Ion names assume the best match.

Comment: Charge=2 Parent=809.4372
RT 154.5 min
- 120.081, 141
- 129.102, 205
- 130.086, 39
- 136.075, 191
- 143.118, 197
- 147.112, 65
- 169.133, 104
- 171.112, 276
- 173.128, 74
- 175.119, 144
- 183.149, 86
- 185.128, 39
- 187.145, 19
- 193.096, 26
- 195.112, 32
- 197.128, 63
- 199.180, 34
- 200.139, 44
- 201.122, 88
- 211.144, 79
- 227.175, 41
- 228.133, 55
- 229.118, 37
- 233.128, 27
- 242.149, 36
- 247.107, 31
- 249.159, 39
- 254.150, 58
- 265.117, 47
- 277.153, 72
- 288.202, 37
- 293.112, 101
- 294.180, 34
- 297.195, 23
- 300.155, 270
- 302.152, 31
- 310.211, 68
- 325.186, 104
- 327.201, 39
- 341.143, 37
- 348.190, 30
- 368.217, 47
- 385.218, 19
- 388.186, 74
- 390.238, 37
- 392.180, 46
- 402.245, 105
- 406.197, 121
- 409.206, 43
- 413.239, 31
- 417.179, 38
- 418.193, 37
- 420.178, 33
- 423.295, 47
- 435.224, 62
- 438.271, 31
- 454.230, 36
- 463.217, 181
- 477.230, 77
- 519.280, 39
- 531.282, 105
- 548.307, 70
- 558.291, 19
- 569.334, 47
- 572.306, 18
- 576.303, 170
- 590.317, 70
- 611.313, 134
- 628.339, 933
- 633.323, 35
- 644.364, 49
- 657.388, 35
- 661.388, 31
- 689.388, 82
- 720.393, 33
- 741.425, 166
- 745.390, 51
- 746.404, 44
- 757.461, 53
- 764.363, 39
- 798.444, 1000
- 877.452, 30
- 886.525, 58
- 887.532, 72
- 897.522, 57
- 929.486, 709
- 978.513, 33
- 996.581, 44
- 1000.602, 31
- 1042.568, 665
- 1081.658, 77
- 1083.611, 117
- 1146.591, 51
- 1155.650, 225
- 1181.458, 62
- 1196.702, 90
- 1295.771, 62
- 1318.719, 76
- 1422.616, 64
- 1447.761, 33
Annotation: 136.075 immonium Y, 143.118 a2, 171.112 b2, 175.119 y1, 183.149 internal IP-CO, 199.180 internal LL-CO, 200.139 internal NL-CO, 201.122 internal VE-CO, 211.144 internal IP, 227.175 internal LL, 228.133 internal NL, 229.118 internal VE, 249.159 internal YL-CO, 265.117 internal EY-CO, 277.153 internal YL, 288.202 y2, 293.112 internal EY, 300.155 b3, 302.152 internal LMG, 341.143 internal PEN, 385.218 y3-NH3, 388.186 internal EYL-H2O, 390.238 internal YLL, 392.180 internal VEY, 402.245 y3, 406.197 internal EYL, 435.224 a4, 454.230 internal IPEN, 463.217 b4, 519.280 internal EYLL, 531.282 y4, 548.307 a5, 558.291 b5-H2O, 576.303 b5, 611.313 y5-NH3, 628.339 y5, 661.388 a6, 689.388 b6, 741.425 y6, 798.444 y7, 877.452 b8, 929.486 y8, 1042.568 y9, 1155.650 y10, 1318.719 y11, 1447.761 y12
Sequence: AVEYLLMGIPENLR [99%]
Molecular formula: C73H120N18O21S; Calculated mass: 1616.8596 Da; Mass error: +0.1 ppm; Share of listed intensity explained: 71%; Bonds covered: 12 of 13; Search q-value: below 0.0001; Order not shown by the fragments: A1-V2

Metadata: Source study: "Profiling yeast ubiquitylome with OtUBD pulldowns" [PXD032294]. Sample: Saccharomyces cerevisiae. Recorded for this sample: material: whole cell lysate, affinity pulldown eluate; medium: YPD; time: mid-exponential phase. Peptides were generated by digestion with trypsin. The spectra were recorded on Q Exactive.